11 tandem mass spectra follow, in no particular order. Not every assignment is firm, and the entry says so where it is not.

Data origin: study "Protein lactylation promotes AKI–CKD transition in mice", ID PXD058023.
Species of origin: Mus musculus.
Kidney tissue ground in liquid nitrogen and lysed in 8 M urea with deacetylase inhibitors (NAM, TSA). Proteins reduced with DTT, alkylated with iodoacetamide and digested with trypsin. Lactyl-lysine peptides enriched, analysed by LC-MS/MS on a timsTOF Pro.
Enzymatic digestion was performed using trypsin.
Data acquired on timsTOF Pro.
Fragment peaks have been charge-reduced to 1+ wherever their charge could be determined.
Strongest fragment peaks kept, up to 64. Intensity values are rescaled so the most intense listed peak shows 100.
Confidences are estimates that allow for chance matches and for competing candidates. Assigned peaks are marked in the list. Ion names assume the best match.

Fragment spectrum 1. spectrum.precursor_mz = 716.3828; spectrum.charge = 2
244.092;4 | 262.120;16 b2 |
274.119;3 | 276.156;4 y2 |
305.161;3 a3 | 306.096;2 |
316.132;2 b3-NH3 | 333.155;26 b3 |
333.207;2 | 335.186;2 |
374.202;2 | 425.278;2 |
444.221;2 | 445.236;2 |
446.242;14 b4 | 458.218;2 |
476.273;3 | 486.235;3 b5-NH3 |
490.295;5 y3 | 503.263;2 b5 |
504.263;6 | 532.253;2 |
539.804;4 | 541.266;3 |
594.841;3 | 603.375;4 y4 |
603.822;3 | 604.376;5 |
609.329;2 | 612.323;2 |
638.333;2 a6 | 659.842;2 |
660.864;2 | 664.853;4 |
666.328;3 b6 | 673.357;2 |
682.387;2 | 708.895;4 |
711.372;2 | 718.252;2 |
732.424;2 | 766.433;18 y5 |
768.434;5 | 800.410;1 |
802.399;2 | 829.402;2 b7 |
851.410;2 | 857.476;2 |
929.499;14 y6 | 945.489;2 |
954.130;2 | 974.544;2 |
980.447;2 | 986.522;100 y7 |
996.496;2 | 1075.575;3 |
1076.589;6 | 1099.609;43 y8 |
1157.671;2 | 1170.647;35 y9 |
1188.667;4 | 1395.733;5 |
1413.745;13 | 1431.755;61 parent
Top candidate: NFAIGYYLK[hydroxyisobutyryl]EK
Conf.: 90%
Competing matches: none

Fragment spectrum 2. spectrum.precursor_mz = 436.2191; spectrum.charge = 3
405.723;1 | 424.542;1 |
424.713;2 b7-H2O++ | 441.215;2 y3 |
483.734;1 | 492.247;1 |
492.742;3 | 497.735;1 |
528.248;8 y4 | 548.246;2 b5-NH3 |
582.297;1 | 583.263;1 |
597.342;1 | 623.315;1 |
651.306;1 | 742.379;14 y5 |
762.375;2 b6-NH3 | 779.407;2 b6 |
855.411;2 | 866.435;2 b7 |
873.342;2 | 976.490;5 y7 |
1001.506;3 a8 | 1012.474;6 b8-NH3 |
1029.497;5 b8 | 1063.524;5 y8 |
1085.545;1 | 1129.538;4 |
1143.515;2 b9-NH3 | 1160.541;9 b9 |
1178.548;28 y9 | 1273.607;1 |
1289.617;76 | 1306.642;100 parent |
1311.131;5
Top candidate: KDSPHK[hydroxyisobutyryl]SYMK
Conf.: 90%
Competing matches: none

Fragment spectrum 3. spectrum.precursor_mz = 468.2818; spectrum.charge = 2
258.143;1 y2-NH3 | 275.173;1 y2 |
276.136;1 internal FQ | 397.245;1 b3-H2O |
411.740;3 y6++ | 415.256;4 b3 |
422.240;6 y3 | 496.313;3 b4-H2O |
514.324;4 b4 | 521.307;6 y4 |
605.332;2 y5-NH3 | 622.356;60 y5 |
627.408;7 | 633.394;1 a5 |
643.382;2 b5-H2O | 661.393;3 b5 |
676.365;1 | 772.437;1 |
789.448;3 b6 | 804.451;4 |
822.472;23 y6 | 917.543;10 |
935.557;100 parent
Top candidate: LK[Lactyl]TVFQK
Conf.: 75%
Competing matches: anything else, probability 25%

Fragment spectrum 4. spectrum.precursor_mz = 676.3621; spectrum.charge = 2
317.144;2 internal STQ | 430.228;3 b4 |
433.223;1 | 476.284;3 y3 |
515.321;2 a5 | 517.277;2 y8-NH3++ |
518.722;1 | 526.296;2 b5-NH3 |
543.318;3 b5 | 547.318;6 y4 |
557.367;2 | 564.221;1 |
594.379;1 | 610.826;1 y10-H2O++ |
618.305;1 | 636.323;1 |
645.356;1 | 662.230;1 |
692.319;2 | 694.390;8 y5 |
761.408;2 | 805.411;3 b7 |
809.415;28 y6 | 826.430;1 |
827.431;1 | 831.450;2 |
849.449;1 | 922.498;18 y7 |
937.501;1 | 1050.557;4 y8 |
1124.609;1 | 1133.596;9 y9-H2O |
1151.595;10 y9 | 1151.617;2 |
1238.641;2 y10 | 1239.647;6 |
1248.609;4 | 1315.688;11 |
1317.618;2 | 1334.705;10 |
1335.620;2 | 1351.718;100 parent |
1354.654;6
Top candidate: ISTQLDFASK[hydroxyisobutyryl]R
Conf.: 90%
Competing matches: none

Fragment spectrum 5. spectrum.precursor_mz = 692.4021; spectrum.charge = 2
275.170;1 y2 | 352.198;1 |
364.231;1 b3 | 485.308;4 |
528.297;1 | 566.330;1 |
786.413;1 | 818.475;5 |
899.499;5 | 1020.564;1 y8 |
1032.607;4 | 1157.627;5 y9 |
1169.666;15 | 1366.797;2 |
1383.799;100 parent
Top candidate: LLHSFLPK[hydroxyisobutyryl]SQK
Conf.: 35%
Competing matches: anything else, probability 65%

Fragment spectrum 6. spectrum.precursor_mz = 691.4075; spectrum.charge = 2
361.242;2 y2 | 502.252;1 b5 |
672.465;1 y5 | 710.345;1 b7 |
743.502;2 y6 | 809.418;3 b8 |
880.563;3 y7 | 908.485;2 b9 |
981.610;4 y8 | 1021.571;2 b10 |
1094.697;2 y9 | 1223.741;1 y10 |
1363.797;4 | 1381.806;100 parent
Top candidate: GTEITHAVVIK[hydroxyisobutyryl]K
Conf.: 90%
Competing matches: none

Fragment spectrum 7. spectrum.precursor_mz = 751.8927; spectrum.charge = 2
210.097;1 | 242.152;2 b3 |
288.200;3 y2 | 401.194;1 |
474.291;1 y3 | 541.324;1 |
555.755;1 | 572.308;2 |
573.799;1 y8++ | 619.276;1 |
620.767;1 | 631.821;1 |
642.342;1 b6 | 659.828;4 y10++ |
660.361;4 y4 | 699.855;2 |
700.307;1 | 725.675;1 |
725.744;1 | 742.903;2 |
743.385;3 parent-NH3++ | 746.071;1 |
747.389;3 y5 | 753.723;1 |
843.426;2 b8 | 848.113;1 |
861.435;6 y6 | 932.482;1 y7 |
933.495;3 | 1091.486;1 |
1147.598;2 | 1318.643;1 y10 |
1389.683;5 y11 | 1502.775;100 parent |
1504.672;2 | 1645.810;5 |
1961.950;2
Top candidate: LAGDK[hydroxyisobutyryl]ANSWWLR
Conf.: 90%
Competing matches: none

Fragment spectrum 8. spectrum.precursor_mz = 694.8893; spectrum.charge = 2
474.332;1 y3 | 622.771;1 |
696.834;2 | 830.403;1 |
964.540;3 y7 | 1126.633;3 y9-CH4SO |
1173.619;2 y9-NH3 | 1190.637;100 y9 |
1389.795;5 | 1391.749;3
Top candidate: VVPEM[Oxidation]TEILK[hydroxyisobutyryl]K
Conf.: 35%
Competing matches: anything else, probability 65%

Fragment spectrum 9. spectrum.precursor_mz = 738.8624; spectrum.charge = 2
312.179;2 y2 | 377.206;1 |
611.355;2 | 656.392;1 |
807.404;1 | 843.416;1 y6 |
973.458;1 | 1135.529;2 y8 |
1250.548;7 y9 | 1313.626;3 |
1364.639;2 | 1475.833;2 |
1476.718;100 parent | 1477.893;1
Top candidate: LIDYEK[Carboxymethyl]MVDHR
Conf.: 35%
Competing matches: anything else, probability 65%

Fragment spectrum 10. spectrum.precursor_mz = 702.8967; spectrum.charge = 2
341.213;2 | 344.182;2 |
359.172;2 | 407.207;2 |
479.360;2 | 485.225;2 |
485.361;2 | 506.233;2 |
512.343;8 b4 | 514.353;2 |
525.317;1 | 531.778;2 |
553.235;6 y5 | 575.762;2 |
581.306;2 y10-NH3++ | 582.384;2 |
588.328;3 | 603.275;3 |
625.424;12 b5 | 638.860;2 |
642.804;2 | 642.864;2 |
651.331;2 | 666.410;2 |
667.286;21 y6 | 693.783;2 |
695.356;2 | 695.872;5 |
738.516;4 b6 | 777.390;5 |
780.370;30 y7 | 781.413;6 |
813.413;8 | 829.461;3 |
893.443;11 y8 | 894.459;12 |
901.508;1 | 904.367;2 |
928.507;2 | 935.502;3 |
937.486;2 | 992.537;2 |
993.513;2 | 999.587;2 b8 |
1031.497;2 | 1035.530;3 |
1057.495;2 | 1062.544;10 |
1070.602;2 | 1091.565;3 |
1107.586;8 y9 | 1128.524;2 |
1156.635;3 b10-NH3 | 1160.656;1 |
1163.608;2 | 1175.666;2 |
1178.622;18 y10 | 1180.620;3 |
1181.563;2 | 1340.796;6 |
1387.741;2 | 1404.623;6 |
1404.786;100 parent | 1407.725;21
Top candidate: LLAK[hydroxyisobutyryl]ILNM[Oxidation]SSGR
Conf.: 90%
Competing matches: none

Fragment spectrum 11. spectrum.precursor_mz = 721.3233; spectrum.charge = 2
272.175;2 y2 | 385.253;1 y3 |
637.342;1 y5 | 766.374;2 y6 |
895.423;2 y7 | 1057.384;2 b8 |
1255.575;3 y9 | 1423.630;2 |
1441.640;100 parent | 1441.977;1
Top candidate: ADC[Carbamidomethyl]K[Lactyl]EEHDIPR
Conf.: 40%
Competing matches: anything else, probability 60%